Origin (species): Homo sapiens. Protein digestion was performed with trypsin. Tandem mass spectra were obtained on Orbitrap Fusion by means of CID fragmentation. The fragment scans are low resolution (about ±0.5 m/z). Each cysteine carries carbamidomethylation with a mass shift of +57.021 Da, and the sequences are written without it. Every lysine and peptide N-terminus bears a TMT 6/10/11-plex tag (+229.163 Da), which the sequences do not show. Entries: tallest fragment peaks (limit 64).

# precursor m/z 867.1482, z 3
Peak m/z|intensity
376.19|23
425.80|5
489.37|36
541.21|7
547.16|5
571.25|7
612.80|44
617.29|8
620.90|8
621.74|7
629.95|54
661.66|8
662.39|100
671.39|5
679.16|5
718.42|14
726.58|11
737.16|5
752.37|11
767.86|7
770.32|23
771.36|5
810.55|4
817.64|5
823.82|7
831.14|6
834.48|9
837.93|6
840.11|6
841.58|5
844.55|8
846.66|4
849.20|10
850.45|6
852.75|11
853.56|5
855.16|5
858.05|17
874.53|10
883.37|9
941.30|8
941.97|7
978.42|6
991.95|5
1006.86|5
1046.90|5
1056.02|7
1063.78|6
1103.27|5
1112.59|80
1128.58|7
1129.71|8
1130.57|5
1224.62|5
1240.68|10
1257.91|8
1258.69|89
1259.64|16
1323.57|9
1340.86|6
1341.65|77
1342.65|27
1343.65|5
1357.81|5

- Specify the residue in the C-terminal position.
  K (lysine).

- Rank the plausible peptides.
  ATGMFLQYTVPGTEGVTQLK, probability 0.99

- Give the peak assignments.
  [(376.19, "y(1)"), (489.37, "y(2)"), (617.29, "y(3)"), (620.90, "y(10)-H2O(2+)"), (629.95, "y(10)(2+)"), (662.39, "b(10)-H2O(2+)"), (718.42, "y(4)"), (817.64, "y(5)"), (874.53, "y(6)"), (883.37, "b(15)-H2O(2+) or b(15)-NH3(2+)"), (978.42, "b(7)"), (991.95, "b(17)(2+)"), (1056.02, "b(18)(2+)"), (1112.59, "b(19)(2+)"), (1224.62, "b(9)-H2O"), (1240.68, "y(10)-H2O"), (1258.69, "y(10)"), (1259.64, "y(10) isotope"), (1323.57, "b(10)-H2O"), (1341.65, "b(10)"), (1342.65, "b(10) isotope"), (1357.81, "y(11)")]

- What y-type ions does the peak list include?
  y1, y2, y3, y4, y5, y6, y10 and y11.

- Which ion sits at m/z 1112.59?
  m/z 1112.59 represents b(19)(2+), namely the first 19 residues (ATGMFLQYTVPGTEGVTQL), charge 2+.